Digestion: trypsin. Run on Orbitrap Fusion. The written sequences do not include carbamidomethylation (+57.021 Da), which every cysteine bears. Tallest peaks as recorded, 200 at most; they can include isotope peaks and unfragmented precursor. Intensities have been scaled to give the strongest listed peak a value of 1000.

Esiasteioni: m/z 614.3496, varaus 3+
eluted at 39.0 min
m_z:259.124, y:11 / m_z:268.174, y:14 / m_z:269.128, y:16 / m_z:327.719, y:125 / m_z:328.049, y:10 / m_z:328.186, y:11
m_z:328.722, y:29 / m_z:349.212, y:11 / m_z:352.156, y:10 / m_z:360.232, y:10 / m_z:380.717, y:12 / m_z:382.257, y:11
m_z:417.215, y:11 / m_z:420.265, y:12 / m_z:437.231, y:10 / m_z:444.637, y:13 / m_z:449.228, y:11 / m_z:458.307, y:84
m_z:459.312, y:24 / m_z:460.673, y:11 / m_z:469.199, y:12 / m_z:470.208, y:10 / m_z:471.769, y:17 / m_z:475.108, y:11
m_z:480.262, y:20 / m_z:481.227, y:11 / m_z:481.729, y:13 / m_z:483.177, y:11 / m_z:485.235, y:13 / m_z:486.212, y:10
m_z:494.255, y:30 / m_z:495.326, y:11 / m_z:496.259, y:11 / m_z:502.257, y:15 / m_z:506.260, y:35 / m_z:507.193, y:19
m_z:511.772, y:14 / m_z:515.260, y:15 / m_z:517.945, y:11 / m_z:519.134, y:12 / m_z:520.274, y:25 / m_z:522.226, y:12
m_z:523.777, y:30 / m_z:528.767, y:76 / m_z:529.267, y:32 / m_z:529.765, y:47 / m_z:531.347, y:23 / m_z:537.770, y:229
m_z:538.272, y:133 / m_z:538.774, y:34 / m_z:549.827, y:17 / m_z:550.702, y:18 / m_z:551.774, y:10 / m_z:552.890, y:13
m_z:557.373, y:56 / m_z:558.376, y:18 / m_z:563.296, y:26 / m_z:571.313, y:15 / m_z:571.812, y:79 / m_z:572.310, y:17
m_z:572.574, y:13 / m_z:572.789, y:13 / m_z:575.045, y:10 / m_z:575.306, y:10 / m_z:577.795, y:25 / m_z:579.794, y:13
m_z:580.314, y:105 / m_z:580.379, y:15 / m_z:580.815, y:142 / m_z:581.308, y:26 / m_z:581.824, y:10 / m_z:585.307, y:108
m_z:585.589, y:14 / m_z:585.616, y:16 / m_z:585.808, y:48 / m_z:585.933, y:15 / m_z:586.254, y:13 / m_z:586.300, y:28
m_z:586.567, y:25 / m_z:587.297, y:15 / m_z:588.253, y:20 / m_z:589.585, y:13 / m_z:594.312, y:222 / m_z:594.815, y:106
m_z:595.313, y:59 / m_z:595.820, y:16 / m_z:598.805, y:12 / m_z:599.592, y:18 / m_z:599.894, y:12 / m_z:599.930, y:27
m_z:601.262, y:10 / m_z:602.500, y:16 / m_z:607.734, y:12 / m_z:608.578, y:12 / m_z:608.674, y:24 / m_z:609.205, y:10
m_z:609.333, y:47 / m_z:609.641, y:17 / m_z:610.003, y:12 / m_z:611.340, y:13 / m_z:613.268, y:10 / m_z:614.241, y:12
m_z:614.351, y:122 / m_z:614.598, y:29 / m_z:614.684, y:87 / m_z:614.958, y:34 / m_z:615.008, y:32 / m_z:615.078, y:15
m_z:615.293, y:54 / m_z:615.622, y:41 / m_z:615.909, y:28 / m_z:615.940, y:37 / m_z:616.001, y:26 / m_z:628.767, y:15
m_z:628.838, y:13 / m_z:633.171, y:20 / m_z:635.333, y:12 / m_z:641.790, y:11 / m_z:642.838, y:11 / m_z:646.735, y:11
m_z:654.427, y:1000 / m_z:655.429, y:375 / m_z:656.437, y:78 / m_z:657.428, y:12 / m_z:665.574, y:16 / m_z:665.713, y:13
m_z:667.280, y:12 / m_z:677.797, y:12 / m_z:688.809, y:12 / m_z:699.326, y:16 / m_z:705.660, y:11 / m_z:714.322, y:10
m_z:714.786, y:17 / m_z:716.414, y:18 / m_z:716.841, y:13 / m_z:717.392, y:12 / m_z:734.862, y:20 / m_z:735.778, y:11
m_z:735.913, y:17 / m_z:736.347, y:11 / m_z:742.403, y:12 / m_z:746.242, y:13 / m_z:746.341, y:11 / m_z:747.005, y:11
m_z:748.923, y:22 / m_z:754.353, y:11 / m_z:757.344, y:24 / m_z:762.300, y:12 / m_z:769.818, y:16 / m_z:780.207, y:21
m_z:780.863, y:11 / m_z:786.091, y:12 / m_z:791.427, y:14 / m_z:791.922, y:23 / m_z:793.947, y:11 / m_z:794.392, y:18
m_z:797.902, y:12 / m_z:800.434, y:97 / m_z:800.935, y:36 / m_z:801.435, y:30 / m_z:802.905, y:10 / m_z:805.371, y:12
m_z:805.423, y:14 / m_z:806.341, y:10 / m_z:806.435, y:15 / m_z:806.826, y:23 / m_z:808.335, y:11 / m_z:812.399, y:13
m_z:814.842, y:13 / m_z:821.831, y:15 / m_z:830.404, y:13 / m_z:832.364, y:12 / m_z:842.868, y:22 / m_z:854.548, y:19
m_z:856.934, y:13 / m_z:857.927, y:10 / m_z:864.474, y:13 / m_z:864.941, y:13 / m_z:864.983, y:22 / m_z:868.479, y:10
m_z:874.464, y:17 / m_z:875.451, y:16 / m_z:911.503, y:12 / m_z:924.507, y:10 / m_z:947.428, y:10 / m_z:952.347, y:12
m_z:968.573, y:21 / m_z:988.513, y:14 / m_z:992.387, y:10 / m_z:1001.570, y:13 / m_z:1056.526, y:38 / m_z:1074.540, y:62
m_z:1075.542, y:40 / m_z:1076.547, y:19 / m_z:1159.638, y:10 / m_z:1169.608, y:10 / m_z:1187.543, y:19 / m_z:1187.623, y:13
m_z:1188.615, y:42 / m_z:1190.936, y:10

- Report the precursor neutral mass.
  The neutral mass is 1840.027 Da, from (m/z − 1.00728) × 3.

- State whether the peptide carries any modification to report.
  No modification to report.

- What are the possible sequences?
  IKEFHAFNSIPVLGLR, 99%

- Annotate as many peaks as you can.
  458.307 = y4, 557.373 = y5, 654.427 = y6, 327.719 = y6 2+, 854.548 = y8, 968.573 = y9, 735.913 = y13 2+, 800.434 = y14 2+, 864.474 = y15 2+, 328.186 = b5 2+, 437.231 = b7 2+, 494.255 = b8 2+, 1074.540 = b9, 537.770 = b9 2+, 1187.623 = b10, 594.312 = b10 2+, 642.838 = b11 2+, 748.923 = b13 2+, 549.827 = y10-NH3 2+, 791.427 = y14-H2O 2+, 791.922 = y14-NH3 2+, 1056.526 = b9-H2O, 528.767 = b9-H2O 2+, 1169.608 = b10-H2O, 585.307 = b10-H2O 2+, 608.674 = parent-NH3 3+, 614.351 = parent 3+, 459.312 = y4 isotope, 529.267 = b9-H2O 2+ isotope, 538.272 = b9 2+ isotope, 538.774 = b9 2+ 2nd isotope, 558.376 = y5 isotope, 585.808 = b10-H2O 2+ isotope, 594.815 = b10 2+ isotope, 595.313 = b10 2+ 2nd isotope, 595.820 = b10 2+ 3rd isotope, 614.684 = parent 3+ isotope, 655.429 = y6 isotope, 656.437 = y6 2nd isotope, 800.935 = y14 2+ isotope, 801.435 = y14 2+ 2nd isotope, 864.983 = y15 2+ isotope, 1075.542 = b9 isotope, 1076.547 = b9 2nd isotope

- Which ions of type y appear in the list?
  y4, y5, y6, y8, y9, y13, y14 and y15.

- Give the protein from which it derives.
  Dipeptidase E (SAMN02927916_4462, A0ABY0M3N6, Flavobacterium anhuiense), residues 178 to 193; the same sequence is also encoded elsewhere (other genes: 2).